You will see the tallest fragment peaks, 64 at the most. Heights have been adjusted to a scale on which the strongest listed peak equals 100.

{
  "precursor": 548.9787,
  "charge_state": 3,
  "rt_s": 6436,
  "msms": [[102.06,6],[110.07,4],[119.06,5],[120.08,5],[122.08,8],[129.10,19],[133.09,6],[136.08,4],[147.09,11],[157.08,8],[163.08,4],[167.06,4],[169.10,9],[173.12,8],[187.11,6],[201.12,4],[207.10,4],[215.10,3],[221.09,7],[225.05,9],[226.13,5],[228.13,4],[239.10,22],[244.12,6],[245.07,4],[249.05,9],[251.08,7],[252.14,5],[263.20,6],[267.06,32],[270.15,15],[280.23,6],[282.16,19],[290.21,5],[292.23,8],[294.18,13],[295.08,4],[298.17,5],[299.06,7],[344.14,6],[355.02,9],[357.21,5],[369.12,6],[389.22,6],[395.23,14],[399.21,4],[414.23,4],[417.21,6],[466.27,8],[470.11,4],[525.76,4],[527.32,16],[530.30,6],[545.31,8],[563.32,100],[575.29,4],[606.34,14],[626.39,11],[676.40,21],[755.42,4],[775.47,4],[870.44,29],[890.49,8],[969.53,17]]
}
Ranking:
#1 DKLGIVEDVIPATFK, probability 99%
Calculated mass: 1643.9134 Da
Intensity explained: 54%
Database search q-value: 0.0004
Neutral mass: 1643.914 Da
Interpreted peaks: 294.18 [y2]; 395.23 [y3]; 466.27 [y4]; 563.32 [y5]; 282.16 [y5^2]; 676.40 [y6]; 775.47 [y7]; 890.49 [y8]; 357.21 [b3]; 414.23 [b4]; 527.32 [b5]; 626.39 [b6]; 755.42 [b7]; 870.44 [b8]; 969.53 [b9]; 129.10 [y1-18]; 545.31 [y5-18]; 169.10 [PA internal]; 187.11 [DV-28 internal]; 215.10 [DV internal]; 344.14 [VED internal]; 417.21 [PATF internal]; 102.06 [E immonium]; 120.08 [F immonium]

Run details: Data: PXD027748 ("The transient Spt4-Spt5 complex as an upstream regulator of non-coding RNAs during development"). Organism of origin: Paramecium tetraurelia. The sample: material: whole-cell extract; time: beginning of sexual cycle (meiosis); medium: WGP medium, then starved; extract: anti-FLAG immunoprecipitate. The proteins had been digested by trypsin. Measured on Q Exactive.